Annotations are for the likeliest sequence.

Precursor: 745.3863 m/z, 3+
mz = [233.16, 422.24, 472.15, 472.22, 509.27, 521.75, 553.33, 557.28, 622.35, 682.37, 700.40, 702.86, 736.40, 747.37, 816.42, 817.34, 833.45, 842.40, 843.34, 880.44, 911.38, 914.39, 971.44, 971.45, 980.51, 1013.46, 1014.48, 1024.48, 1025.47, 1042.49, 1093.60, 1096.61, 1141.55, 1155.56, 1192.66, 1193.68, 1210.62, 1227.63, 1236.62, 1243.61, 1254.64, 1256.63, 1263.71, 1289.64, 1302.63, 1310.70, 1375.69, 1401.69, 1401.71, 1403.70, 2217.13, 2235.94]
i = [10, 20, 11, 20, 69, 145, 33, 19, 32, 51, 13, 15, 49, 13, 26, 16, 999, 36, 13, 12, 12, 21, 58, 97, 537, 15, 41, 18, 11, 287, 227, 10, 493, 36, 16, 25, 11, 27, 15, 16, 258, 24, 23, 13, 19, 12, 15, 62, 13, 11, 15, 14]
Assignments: 833.45: y7+, 980.51: y8+, 1141.55: b10+, 1042.49: b9+, 1254.64: b11+, 1093.60: y9+, 521.75: b9++, 971.45: b8+, 509.27: y4+, 682.37: b6+, 736.40: y6+, 842.40: b7+, 553.33: b5+, 622.35: y5+, 816.42: y7-NH3+, 1263.71: y11+, 422.24: y3+, 1024.48: b9-H2O+, 1192.66: y10+, 1236.62: b11-H2O+, 1401.71: b12+, 1025.47: b9-NH3+
Peptide matches:
* KPVDIEC(cam)EAVLFPNISFQK (prob. 0.99)
Modified residues: carbamidomethylation on C7; Elemental formula: C102H160N24O30S; Monoisotopic mass: 2233.1453 Da; Mass error: -3.7 ppm; Bonds covered: 12 of 18; Source protein: Mucin-2 (Muc5b, E9Q5I3); Position in protein: 2723-2741; Precursor neutral mass: 2233.137 Da

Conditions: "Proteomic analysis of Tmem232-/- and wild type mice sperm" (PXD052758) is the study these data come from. Sample origin: Mus musculus. The peptides come from proteins digested with trypsin. The mass spectrometer was timsTOF Pro. Note that fragments of known charge are reported as if singly charged.